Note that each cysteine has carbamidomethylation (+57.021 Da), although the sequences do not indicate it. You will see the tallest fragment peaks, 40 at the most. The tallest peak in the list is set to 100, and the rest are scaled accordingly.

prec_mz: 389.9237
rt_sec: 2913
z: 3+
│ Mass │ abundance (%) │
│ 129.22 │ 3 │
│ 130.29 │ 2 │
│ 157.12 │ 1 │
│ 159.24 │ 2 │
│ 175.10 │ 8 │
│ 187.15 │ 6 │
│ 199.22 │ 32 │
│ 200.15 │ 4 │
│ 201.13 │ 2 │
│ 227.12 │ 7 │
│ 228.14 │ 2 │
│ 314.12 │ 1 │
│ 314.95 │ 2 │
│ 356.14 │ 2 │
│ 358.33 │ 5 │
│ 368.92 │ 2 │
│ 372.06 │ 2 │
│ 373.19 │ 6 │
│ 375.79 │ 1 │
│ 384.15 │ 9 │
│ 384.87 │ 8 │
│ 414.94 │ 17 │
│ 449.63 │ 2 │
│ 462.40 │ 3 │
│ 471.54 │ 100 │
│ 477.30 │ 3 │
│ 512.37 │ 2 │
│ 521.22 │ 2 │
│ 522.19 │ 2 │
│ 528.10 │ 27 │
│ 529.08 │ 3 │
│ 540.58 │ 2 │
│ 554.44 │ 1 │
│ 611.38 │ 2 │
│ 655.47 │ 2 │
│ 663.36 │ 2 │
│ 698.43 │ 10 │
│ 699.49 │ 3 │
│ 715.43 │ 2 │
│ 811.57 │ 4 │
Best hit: LILLSVRPTR
Chance of being right: 0.99
Runners-up: n/a
Modified residues: none
Molecular formula: C53H98N16O13
Calculated monoisotopic mass: 1166.7499 Da
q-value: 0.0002
Source protein: Cell division ATP-binding protein FtsE (ftsE, A0A2N9AQ83)
Order not fixed by the main ion series: S5-R7, P8-T9
Labelled peaks: y(1) = 175.10, y(3)^2 = 187.15, a(2) = 199.22, b(2) = 227.12, y(6)^2 = 358.33, y(3) = 373.19, parent-18^3 = 384.15, y(7)^2 = 414.94, y(8)-18^2 = 462.40, y(8)^2 = 471.54, y(9)^2 = 528.10, y(6)-17 = 698.43, y(6)-17 M+1 = 699.49, y(6) = 715.43

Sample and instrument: Species sampled: Methylorubrum extorquens PA1. Sample conditions: strain: PA1; material: bacterial cells. The peptides come from proteins digested with trypsin. Which instrument and fragmentation? Orbitrap Fusion and HCD. MS2 resolution: low (0.5 m/z tolerance).